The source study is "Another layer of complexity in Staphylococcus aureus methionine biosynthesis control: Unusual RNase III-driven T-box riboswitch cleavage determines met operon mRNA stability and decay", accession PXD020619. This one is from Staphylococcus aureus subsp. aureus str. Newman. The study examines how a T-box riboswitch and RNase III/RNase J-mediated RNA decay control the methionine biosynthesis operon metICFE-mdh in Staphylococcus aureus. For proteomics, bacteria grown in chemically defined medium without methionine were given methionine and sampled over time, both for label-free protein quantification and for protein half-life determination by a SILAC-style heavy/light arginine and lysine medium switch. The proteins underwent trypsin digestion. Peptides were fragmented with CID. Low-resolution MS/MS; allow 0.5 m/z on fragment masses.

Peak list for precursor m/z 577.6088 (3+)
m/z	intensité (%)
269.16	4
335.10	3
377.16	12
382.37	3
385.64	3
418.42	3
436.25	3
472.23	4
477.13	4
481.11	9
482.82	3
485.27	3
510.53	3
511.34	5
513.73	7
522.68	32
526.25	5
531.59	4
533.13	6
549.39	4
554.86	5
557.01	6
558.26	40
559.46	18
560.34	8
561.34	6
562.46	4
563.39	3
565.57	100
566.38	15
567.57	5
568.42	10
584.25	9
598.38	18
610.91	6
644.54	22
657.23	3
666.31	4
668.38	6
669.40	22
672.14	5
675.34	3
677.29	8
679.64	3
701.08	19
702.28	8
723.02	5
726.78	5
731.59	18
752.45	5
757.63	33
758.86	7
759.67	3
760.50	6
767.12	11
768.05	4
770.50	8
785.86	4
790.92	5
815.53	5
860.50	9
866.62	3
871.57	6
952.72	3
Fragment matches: 382.37 (y4) | 511.34 (y5 +E) | 598.38 (y6 +S) | 669.40 (y7 +A) | 770.50 (y8 +T) | 871.57 (y9 +T) | 436.25 (y9^2+) | 485.27 (b4) | 584.25 (b5 +V) | 860.50 (b7 +FE) | 481.11 (b8^2+ +T) | 610.91 (b11^2+ +TAS) | 675.34 (b12^2+ +E) | 760.50 (b14^2+ +LG) | 565.57 (y11-18^2+) | 522.68 (b9-18^2+) | 558.26 (b10-18^2+)
ID: HMTDVFETTASELGGK[Label:13C(6)15N(2)] (high, 99%)
Mods: a heavy SILAC label on K16; Chemical formula: C67[13C]6H115N17[15N]2O27S; Explained intensity: 46%; Backbone bonds with an ion: 9 of 15; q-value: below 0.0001; Source protein: Peptidase M20/M25/M40 family protein (NWMN_1418, A0A0H3K8A2); Neutral mass: 1729.805 Da